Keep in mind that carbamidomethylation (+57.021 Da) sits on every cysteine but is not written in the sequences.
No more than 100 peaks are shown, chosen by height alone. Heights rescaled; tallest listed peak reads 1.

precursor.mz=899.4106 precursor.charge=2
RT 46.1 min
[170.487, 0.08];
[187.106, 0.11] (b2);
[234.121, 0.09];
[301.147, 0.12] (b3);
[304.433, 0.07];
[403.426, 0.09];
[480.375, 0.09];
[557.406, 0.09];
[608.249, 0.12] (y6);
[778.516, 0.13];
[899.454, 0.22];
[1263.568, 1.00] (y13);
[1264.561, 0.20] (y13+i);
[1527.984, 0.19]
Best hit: SVNFSPDGTTLASGSDDK
Confidence: possible

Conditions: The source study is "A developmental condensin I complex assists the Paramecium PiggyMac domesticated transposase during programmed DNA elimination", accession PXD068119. The sample comes from Paramecium tetraurelia. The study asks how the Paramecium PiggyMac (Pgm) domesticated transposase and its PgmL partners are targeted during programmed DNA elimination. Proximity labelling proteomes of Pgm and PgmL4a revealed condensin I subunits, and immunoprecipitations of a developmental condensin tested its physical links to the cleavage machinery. Protease for the digest: trypsin. Data acquired on timsTOF Pro 2.